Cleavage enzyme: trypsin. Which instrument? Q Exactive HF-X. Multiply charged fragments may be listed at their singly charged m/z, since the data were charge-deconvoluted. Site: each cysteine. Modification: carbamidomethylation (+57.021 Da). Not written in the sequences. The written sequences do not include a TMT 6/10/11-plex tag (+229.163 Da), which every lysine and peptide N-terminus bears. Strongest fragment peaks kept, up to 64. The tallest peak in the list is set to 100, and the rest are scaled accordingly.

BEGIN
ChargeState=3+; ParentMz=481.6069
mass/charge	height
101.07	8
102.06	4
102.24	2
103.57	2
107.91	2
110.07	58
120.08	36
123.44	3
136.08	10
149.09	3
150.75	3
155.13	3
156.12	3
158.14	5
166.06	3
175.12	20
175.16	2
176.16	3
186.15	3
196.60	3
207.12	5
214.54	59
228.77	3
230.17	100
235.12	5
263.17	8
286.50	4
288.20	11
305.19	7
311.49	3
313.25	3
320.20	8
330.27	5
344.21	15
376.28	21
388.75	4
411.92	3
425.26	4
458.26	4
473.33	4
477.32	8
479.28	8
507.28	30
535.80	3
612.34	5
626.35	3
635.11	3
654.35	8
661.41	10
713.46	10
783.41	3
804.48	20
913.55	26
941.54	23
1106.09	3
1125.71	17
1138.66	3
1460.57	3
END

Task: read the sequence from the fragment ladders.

The precursor, m/z 481.6069 with charge state 3+, has neutral mass 1441.799 Da.

The y series goes from the C-terminus, and its starting value is water plus a proton (19.018):
y1 376.28: +357.26 = K(+229.16)
y2 477.32: +101.04 = T
y4 661.41: +184.09 = a gap that may be P + S (this step gives no order)
Remaining mass between the last y ion and MH+: 781.40 = an unresolved gap

b ions read from the N-terminal end; the starting point is a proton (1.007):
b1 344.21: +343.20 = N with the terminal +229.16
b2 507.28: +163.07 = Y
b3 654.35: +147.07 = F

The complement of y 661.41 lies 128.05 from b 654.35: Q

Putting the steps together: NYFQ{184.09}TK. This is not a full sequence.

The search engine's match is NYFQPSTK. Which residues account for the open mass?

PS weighs 184.085, for the gap of 184.09.
The peptide's calculated mass is 1441.797 Da.

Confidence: firm, 99%
Peak identities: 376.28 (y1+ +K), 477.32 (y2+ +T), 661.41 (y4+ +PS), 344.21 (b1+ +N), 507.28 (b2+ +Y), 654.35 (b3+ +F), 479.28 (a2+), 626.35 (a3+), 101.07 (imm. Q), 120.08 (imm. F), 136.08 (imm. Y), 230.17 (intact tag)